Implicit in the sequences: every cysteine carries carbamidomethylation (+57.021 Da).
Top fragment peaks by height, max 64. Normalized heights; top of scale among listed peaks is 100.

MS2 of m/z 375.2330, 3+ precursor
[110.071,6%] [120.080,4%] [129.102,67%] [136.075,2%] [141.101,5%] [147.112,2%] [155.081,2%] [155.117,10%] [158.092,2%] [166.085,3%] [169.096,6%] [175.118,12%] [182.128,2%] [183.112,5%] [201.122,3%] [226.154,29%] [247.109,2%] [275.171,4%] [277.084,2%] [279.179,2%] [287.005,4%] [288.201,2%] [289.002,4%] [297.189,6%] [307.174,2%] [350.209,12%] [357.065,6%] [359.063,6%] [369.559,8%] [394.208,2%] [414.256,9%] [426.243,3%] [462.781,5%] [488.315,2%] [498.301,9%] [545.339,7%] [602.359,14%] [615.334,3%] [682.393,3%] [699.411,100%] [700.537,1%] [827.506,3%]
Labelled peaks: 175.118: y1+ +R, 288.201: y2+ +L, 488.315: y4+ +LS, 545.339: y5+ +G, 602.359: y6+ +G, 699.411: y7+ +P, 350.209: y7++, 827.506: y8+ +K, 414.256: y8++, 462.781: y9++ +P, 498.301: y10++ +A, 297.189: b3+ +KAP, 158.092: y1-NH3+, 182.128: b2-H2O+, 183.112: b2-NH3+, 279.179: b3-H2O+, 369.559: precursor-NH3+++, 141.101: internal AP-CO, 155.081: internal PG, 169.096: internal AP, 201.122: internal LS, 226.154: internal PK
Putative peptide: KAPKPGGLSLR
How sure: 0.99
Calculated mass: 1122.6873 Da; Mass error: -9.0 ppm; From protein: Carbohydrate sulfotransferase 14 (CHST14, Q8NCH0); Protein positions: 86-96; Taxon: Homo sapiens; Stretches of unproven order: L8-S9

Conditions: The sample derives from Homo sapiens. Precursor fragmentation: HCD.